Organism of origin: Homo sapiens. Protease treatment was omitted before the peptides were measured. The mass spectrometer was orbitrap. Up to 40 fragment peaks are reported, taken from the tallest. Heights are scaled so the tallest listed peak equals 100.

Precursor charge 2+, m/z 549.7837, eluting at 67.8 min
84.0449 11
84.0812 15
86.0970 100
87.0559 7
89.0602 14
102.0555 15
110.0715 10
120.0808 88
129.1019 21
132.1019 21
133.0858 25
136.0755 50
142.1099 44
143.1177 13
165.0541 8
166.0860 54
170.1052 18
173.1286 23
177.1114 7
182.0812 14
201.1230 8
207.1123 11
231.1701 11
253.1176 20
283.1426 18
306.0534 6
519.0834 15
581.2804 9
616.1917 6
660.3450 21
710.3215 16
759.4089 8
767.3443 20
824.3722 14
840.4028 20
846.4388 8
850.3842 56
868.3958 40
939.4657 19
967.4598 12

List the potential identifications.
RYFNEGTVL - very strong

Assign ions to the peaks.
- 84.0449: immonium E-H2O
- 86.0970: immonium L/I
- 87.0559: immonium N
- 102.0555: immonium E
- 120.0808: immonium F
- 132.1019: y(1)
- 136.0755: immonium Y
- 173.1286: internal-TV-CO
- 201.1230: internal-TV
- 231.1701: y(2)
- 581.2804: b(4)
- 710.3215: b(5)
- 767.3443: b(6)
- 840.4028: a(7)
- 850.3842: b(7)-H2O
- 868.3958: b(7)
- 939.4657: a(8)
- 967.4598: b(8)